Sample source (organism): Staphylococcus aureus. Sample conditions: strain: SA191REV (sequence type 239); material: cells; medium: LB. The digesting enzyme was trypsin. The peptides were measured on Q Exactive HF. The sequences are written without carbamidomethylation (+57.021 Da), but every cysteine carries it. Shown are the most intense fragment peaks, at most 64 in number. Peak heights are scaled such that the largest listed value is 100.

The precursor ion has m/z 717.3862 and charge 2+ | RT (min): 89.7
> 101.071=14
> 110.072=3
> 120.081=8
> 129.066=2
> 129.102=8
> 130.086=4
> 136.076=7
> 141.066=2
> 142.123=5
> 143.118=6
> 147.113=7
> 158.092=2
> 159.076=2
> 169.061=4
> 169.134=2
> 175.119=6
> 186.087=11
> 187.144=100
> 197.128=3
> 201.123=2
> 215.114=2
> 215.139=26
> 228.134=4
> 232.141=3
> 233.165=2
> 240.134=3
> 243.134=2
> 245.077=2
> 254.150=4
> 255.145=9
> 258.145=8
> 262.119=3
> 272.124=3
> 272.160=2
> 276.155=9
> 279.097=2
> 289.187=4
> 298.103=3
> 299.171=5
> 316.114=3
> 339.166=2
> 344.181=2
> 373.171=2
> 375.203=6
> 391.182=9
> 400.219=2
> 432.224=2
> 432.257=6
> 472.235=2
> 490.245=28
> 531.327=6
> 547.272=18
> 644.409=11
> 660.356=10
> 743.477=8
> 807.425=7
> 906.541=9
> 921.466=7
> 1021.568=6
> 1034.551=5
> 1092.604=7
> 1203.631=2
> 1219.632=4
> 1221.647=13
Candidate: TLGQLNFLGVDEK
Chance of being right: 99%
Mods: none | Elemental formula: C64H104N16O21 | Monoisotopic mass: 1432.7562 Da | Mass error: +1.2 ppm | Matched intensity: 63% | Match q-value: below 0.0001
Identified fragments:
Q immonium 101.07
F immonium 120.08
y1-H2O 129.10
y1-NH3 130.09
y1 147.11
int GQ-CO 158.09
int GQ 186.09
a2 187.14
b2-H2O 197.13
b2 215.14
int LN 228.13
int DE 245.08
b3-H2O 254.15
y2-H2O 258.15
int NF 262.12
int GVD 272.12
b3 272.16
y2 276.16
int LGQ 299.17
y3-H2O 373.17
int LNF 375.20
y3 391.18
b4 400.22
int NFLG 432.22
y4-H2O 472.24
y5 547.27
y6 660.36
y7 807.43
y8 921.47
y9 1034.55
y11 1219.63